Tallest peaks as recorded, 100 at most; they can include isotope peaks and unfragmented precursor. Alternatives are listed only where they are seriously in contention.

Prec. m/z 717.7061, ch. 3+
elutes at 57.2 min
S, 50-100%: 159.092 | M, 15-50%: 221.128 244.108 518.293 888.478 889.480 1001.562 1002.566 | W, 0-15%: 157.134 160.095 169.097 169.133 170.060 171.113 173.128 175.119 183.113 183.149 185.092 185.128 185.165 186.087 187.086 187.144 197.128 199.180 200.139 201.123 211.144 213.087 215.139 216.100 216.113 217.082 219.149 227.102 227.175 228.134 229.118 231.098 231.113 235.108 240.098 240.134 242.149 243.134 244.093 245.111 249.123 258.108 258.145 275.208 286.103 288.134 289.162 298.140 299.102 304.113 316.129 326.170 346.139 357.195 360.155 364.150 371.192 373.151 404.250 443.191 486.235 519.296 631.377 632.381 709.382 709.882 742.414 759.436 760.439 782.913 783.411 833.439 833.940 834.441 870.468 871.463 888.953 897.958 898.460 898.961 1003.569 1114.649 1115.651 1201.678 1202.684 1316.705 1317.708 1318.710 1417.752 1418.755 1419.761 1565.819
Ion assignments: y2 +KK at 275.208 | y3 +E at 404.250 | y4 +N at 518.293 | y5 +L at 631.377 | y6 +Q at 759.436 | y7 +E at 888.478 | y8 +I at 1001.562 | y9 +I at 1114.649 | y10 +S at 1201.678 | y11 +D at 1316.705 | y12 +T at 1417.752 | y12^2+ at 709.382 | y13^2+ +F at 782.913 | y14^2+ +T at 833.439 | y15^2+ +E at 897.958 | b2 +LG at 171.113 | b3 +W at 357.195 | b4 +E at 486.235 | y6-NH3 at 742.414 | y7-H2O at 870.468 | y15-H2O^2+ at 888.953 | int. SI-CO at 173.128 | int. SI-H2O at 183.113 | int. II-CO at 199.180 | int. LN-CO at 200.139 | int. SI at 201.123 | int. ET-H2O at 213.087 | int. IE-CO at 215.139 | int. NE-CO at 216.100 | int. GW-CO at 216.113 | int. TD at 217.082 | int. TF-CO at 221.128 | int. II at 227.175 | int. LN at 228.134 | int. ET at 231.098 | int. TF-H2O at 231.113 | int. EQ-H2O at 240.098 | int. EK-H2O at 240.134 | int. QL at 242.149 | int. IE at 243.134 | int. NE at 244.093 | int. GW at 244.108 | int. TF at 249.123 | int. EQ at 258.108 | int. EK at 258.145 | int. TDS-H2O at 286.103 | int. WE-CO at 288.134 | int. TDS at 304.113 | int. WE at 316.129 | int. FTD-H2O at 346.139 | int. FTD at 364.150 | int. IEQ at 371.192 | int. GWE at 373.151 | immonium W at 159.092 | immonium W M+1 at 160.095 | int. GW M+1 at 245.111 | y4 M+1 at 519.296 | y5 M+1 at 632.381 | y12^2+ M+1 at 709.882 | y6 M+1 at 760.439 | y13^2+ M+1 at 783.411 | y14^2+ M+1 at 833.940 | y14^2+ M+2 at 834.441 | y7-H2O M+1 at 871.463 | y7 M+1 at 889.480 | y15^2+ M+1 at 898.460 | y15^2+ M+2 at 898.961 | y8 M+1 at 1002.566 | y8 M+2 at 1003.569 | y9 M+1 at 1115.651 | y10 M+1 at 1202.684 | y11 M+1 at 1317.708 | y11 M+2 at 1318.710 | y12 M+1 at 1418.755 | y12 M+2 at 1419.761
Sequence: LGWETFTDSIIEQLNEKK
Certainty: 99%
Mods: none
Theoretical neutral mass: 2150.0895 Da
Precursor mass error: +3.2 ppm
Matched intensity: 84%
Cleavages seen: 15 of 17
From protein: Uracil-DNA glycosylase (ung, B6EKY3)
Organism: Aliivibrio salmonicida
Precursor neutral mass: 2150.096 Da
Order not shown by the fragments: L1-G2

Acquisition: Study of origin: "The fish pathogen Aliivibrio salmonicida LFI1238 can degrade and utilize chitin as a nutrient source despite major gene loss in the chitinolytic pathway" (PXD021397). The material is from Aliivibrio salmonicida LFI1238. Recorded for this sample: strain: LFI1238; medium: minimal medium with 1% beta-chitin as sole carbon source; time: mid-exponential phase. Cleavage enzyme: trypsin. Fragmentation: HCD; instrument: Q Exactive.